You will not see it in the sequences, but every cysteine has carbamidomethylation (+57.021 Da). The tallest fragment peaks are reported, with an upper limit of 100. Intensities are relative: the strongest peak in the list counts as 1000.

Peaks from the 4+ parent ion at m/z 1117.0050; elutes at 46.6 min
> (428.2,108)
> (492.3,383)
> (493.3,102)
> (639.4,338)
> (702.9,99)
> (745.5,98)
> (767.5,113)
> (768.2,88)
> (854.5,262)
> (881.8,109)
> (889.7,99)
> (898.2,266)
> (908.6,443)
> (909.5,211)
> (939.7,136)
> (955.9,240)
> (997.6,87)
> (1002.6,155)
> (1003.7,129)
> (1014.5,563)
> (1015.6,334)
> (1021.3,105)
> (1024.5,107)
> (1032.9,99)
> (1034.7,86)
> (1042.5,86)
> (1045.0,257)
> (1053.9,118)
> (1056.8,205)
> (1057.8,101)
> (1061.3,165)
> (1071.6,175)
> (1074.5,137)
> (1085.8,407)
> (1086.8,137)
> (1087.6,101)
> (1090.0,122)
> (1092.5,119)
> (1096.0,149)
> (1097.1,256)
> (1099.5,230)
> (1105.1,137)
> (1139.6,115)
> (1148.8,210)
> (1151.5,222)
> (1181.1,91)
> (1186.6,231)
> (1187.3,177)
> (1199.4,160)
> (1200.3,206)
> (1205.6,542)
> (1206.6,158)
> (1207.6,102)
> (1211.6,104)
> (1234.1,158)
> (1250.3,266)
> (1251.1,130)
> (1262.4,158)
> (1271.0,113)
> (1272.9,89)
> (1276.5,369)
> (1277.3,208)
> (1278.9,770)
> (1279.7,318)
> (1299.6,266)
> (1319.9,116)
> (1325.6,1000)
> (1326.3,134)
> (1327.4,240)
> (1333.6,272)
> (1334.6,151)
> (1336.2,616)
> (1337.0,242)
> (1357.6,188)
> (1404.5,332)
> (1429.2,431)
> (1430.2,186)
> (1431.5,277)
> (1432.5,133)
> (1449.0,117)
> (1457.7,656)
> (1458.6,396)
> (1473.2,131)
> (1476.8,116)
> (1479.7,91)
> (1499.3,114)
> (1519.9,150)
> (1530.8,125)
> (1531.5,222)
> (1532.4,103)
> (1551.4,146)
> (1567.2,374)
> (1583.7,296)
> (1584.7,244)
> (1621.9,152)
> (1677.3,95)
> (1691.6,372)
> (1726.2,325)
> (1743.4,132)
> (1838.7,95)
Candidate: KGELSDDYPSLQAM(ox)GWDGTEVGSFHVQSGAWVCSQFPGYR - 98%
Modified residues: oxidation on M14; Monoisotopic mass: 4463.9852 Da; Mass error: +1.3 ppm; Share of listed intensity explained: 51%; Bond coverage: 21 of 39; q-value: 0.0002; Order not fixed by the main ion series: K1-L4, S5-D7, P9-S10, E20-V21, G22-S28, G29-A30, W31-V32, P37-R40
Annotated peaks: 492.3 y4 | 639.4 y5 | 767.5 y6 | 854.5 y7 | 1014.5 y8 | 1299.6 y10 | 1085.8 y19²⁺ | 1250.3 y22²⁺ | 1278.9 y23²⁺ | 1336.2 y24²⁺ | 1429.2 y25²⁺ | 1457.7 y26²⁺ | 1531.5 y27²⁺ | 428.2 b4 | 745.5 b7 | 908.6 b8 | 1092.5 b10 | 1205.6 b11 | 1333.6 b12 | 702.9 b13²⁺ | 898.2 b16²⁺ | 1034.7 b19²⁺ | 1148.8 b21²⁺ | 1519.9 b28²⁺ | 1583.7 b30²⁺ | 1726.2 b32²⁺ | 1276.5 b35³⁺ | 1325.6 b36³⁺ | 1074.5 b10-H2O | 1090.0 b20-H2O²⁺ | 1139.6 b21-H2O²⁺ | 1211.6 b23-H2O²⁺ | 493.3 y4 iso1 | 909.5 b8 iso1 | 1015.6 y8 iso1 | 1206.6 b11 iso1 | 1334.6 b12 iso1

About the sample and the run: Biological source: Rattus norvegicus. The sample: strain: Brown Norway; material: retina. Peptides were generated by digestion with trypsin. Acquisition instrument: LTQ Orbitrap Velos. Fragment m/z values are accurate only to about 0.5.